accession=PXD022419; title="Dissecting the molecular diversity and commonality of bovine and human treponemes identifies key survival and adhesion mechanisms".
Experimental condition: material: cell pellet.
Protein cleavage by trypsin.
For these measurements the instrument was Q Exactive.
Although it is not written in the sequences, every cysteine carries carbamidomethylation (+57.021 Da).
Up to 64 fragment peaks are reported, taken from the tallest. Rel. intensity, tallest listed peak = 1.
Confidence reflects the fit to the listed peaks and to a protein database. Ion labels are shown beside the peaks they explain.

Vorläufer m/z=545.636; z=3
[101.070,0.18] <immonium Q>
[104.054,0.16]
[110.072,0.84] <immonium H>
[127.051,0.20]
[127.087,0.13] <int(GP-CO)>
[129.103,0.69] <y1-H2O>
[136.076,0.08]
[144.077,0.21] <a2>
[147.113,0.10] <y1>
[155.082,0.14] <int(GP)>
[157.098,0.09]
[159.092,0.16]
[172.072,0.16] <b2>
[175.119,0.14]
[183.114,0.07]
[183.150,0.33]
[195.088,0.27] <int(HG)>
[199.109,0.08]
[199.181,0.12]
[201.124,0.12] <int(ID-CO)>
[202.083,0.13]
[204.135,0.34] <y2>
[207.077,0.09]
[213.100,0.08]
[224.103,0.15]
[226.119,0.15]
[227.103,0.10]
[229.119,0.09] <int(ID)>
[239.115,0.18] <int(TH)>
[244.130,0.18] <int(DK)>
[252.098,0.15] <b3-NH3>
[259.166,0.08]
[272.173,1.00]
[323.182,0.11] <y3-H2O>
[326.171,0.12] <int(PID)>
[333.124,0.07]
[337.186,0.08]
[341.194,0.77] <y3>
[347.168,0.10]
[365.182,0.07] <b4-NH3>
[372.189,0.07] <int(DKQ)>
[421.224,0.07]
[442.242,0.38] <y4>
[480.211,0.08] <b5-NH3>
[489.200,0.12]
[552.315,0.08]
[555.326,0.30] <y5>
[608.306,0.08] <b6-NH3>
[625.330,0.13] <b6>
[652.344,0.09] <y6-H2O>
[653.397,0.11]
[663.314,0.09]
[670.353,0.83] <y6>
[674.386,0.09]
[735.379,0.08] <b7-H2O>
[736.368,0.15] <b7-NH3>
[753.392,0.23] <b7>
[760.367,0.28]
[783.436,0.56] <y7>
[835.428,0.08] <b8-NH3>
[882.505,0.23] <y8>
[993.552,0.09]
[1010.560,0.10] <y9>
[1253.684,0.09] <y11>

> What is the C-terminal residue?
It is lysine (K).

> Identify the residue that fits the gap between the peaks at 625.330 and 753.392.
The separation is 128.062, consistent with glutamine (Q) at residue mass 128.059.

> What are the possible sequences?
#1 NGPIDKQVLDLTHGK (almost certain, 99%)

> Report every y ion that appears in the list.
y1, y2, y3, y4, y5, y6, y7, y8, y9 and y11.